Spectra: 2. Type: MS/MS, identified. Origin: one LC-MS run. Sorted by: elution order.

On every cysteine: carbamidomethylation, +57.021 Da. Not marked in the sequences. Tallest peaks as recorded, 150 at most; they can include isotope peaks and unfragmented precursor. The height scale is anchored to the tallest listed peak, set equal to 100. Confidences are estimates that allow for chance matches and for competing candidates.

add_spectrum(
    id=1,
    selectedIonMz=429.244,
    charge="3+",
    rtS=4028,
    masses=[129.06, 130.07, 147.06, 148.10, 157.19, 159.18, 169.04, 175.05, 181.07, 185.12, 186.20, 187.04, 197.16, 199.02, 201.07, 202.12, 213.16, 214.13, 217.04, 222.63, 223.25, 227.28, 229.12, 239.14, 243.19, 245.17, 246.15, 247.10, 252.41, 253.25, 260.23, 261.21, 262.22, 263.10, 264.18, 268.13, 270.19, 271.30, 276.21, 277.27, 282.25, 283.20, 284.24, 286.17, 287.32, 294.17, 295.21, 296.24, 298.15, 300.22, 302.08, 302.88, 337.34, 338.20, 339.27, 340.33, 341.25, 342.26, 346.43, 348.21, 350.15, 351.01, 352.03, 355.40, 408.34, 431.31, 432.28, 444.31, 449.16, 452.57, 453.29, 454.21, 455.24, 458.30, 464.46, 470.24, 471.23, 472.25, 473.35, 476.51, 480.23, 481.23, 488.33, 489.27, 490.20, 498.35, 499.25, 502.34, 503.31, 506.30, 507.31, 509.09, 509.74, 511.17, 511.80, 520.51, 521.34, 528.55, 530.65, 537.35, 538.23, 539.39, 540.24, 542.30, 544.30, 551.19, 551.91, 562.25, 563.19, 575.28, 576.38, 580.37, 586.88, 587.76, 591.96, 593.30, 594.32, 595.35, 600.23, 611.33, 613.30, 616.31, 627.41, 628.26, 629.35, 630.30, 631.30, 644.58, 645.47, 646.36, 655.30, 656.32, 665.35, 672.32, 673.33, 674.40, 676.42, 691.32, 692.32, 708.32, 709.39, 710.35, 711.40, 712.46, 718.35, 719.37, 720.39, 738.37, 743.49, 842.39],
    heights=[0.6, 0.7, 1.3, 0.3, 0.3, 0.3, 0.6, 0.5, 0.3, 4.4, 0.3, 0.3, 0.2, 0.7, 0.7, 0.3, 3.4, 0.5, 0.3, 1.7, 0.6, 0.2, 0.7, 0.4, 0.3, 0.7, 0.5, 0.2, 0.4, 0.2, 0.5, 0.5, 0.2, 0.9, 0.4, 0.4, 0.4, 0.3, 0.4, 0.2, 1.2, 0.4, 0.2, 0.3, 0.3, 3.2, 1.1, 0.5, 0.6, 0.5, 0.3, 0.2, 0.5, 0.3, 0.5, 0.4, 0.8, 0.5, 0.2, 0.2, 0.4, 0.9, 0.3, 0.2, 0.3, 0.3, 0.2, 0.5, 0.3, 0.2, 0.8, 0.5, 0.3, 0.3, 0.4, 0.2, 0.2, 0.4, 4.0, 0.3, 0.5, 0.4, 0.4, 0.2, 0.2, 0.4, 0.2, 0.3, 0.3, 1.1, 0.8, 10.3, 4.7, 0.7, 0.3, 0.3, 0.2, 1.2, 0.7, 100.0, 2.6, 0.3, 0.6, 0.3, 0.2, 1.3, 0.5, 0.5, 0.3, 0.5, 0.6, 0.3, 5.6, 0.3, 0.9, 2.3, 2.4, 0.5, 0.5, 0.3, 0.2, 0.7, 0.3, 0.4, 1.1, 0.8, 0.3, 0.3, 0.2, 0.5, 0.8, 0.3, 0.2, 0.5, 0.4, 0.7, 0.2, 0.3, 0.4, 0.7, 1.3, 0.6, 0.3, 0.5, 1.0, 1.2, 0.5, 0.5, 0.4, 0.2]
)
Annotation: 185.12 (a2), 213.16 (b2), 473.35 (y8(2+)), 509.09 (y9(2+)), 537.35 (y10(2+)), 586.88 (y11(2+))
Matches:
* LVGALTDGDIRR - high
Modifications: none
Order not fixed by the main ion series: L5-R12

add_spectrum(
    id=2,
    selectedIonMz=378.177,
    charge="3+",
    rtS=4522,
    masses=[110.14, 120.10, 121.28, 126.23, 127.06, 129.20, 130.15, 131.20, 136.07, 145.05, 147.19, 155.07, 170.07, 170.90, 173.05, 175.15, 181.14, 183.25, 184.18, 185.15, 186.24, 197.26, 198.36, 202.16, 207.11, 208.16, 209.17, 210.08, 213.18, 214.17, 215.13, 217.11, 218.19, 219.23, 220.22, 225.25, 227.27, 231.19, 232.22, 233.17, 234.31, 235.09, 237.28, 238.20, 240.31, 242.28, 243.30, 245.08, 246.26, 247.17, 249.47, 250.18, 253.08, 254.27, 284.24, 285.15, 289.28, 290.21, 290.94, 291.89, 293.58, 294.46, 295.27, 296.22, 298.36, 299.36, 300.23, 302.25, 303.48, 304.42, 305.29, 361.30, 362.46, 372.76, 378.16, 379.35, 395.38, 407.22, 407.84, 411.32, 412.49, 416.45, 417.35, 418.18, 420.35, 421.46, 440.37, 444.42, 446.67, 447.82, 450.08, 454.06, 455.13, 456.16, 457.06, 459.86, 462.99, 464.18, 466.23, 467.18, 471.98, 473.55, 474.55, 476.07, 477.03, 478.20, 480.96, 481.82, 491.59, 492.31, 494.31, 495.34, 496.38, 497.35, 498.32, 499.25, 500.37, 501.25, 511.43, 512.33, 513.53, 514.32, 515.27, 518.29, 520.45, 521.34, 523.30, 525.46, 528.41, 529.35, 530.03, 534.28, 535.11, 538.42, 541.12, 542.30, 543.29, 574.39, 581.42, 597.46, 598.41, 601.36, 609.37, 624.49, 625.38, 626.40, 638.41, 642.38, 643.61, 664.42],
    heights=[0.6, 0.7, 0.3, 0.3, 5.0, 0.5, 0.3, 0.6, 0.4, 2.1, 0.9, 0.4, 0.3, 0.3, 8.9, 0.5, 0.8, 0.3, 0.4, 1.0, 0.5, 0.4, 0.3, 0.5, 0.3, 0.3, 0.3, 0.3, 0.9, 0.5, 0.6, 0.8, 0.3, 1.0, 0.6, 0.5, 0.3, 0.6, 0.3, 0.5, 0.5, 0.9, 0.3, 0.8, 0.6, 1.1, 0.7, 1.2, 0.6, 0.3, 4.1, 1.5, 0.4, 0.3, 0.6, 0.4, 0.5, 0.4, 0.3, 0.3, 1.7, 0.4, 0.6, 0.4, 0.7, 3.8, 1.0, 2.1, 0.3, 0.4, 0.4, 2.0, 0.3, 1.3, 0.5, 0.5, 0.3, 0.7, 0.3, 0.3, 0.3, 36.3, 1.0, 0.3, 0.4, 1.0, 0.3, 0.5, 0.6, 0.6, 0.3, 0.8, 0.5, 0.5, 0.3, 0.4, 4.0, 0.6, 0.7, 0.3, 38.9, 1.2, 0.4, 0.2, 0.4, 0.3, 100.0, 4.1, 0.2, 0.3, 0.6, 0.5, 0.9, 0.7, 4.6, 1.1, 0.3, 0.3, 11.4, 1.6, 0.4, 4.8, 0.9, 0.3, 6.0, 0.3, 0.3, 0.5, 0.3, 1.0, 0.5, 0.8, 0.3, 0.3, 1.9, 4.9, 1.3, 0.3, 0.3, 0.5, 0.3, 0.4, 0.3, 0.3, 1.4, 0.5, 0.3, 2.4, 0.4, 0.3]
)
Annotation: 145.05 (a2), 173.05 (b2), 299.36 (y4(2+)), 302.25 (b3), 361.30 (y2), 362.46 (y2 iso1), 416.45 (y6(2+)), 471.98 (y7-H2O(2+)), 480.96 (y7(2+)), 498.32 (y3), 499.25 (y3 iso1)
Matches:
* GDESFVHWR - very high
Modifications: none
Order not fixed by the main ion series: G1-D2, S4-F5, W8-R9

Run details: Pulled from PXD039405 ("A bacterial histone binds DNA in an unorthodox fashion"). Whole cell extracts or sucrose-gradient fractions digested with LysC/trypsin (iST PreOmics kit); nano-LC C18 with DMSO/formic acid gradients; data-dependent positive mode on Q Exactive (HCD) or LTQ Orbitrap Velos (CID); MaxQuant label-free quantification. The sample: organism: Bdellovibrio bacteriovorus; material: cells; extract: sucrose gradient top fraction (soluble cytosolic proteins); method: LTQ Orbitrap Velos, CID, 120 min stepped gradient. Protease for the digest: trypsin. The peptide ions were fragmented by CID. Fragment tolerance: 0.5 m/z.